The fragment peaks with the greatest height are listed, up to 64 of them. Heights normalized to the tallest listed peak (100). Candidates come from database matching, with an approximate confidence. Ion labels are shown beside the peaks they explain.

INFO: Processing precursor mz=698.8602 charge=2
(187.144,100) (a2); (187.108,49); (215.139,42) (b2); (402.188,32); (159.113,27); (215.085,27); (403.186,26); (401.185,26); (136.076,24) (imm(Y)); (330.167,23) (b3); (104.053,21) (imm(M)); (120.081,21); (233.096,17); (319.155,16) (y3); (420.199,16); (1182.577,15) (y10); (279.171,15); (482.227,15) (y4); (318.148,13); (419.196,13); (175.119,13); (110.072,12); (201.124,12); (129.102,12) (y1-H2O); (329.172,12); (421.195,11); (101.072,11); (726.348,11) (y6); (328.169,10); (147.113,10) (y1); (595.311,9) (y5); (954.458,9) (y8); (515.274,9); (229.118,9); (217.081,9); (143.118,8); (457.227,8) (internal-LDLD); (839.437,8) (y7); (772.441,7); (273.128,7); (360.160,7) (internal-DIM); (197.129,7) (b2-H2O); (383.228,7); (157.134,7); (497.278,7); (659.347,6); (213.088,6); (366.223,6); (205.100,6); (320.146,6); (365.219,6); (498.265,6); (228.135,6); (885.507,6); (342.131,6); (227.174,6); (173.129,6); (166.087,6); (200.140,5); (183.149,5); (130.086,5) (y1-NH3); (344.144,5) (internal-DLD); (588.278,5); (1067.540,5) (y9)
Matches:
- TLDLDIMLYGDK, probability 0.99
Mods: none
Formula: C62H101N13O21S
Monoisotopic mass: 1395.6956 Da
Error: +7.4 ppm
Bond coverage: 9 of 11
Precursor neutral mass: 1395.706 Da

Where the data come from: The protein sample was treated with trypsin for digestion. MS used: Q Exactive.